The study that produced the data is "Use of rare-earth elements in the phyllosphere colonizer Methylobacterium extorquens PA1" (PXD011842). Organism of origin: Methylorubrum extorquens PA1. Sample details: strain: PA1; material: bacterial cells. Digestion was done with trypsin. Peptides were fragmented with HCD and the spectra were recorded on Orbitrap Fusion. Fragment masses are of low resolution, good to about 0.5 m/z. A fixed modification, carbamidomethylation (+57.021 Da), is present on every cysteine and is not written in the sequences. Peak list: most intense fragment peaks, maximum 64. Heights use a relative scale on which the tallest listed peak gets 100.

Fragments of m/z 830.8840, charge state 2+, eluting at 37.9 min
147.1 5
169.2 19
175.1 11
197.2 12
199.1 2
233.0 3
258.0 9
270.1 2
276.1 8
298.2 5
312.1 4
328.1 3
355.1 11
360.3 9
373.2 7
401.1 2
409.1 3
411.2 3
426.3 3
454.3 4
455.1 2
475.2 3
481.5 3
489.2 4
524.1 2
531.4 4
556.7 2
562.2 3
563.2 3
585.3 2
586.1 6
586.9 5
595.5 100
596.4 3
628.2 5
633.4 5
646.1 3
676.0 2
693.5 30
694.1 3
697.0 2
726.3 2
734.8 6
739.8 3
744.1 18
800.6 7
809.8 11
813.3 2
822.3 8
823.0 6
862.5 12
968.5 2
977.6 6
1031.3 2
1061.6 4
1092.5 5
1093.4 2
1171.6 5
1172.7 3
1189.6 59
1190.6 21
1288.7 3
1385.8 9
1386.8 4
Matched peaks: 360.3 (y_3); 475.2 (y_4); 562.2 (y_5); 633.4 (y_6); 862.5 (y_8); 977.6 (y_9); 1092.5 (y_10); 1189.6 (y_11); 595.5 (y_11^2); 1288.7 (y_12); 1385.8 (y_13); 693.5 (y_13^2); 744.1 (y_14^2); 175.1 (b_1); 276.1 (b_2); 373.2 (b_3); 1171.6 (y_11-H2O); 258.0 (b_2-H2O); 355.1 (b_3-H2O); 454.3 (b_4-H2O); 1093.4 (y_10 isotope); 1172.7 (y_11-H2O isotope); 1190.6 (y_11 isotope); 1386.8 (y_13 isotope)
Candidate: (carb)-MTPVPDDTQASDGRK - 85%; none of these - 15%
Chemical formula: C66H109N21O27S
Intensity explained: 67%
Bond coverage: 11 of 14
Measured neutral mass: 1659.753 Da
Order not fixed by the main ion series: T8-Q9, G13-K15